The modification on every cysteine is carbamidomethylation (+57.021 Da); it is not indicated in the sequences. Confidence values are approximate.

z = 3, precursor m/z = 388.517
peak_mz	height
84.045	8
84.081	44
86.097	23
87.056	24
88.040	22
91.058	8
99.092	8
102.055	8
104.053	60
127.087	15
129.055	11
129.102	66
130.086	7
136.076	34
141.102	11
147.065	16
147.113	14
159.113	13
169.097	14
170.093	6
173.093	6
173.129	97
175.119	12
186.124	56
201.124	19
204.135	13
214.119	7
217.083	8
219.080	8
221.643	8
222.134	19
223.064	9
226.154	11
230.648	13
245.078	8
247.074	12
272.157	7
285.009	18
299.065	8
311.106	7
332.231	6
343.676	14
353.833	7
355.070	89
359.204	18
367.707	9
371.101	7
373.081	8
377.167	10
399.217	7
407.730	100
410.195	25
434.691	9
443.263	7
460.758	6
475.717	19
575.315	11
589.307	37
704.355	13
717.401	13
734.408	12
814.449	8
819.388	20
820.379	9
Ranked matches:
#1 NVMDEDQKGK | firm
Monoisotopic mass: 1162.5288 Da | Intensity explained: 39% | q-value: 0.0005 | Residues whose order the peaks leave open: N1-V2
Fragment ions:
mz,ion
129.102,y1-18
104.053,Imm-M
186.124,a2
84.081,Imm-K-17
410.195,y7^2+
87.056,a1
88.040,Imm-D
819.388,y7
222.134,y4-17^2+
475.717,y8^2+
343.676,y6-18^2+
147.113,y1
204.135,y2
230.648,y4^2+
704.355,y6
575.315,y5
102.055,Imm-E
84.045,Imm-E-18
214.119,b2
130.086,y1-17
443.263,y4-17
332.231,y3

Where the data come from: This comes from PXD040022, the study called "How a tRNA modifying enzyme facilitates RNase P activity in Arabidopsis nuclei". The sample was sourced from Nicotiana benthamiana. Experimental condition: material: leaves; extract: immunoprecipitation. The proteins underwent trypsin digestion. Spectra from Q Exactive.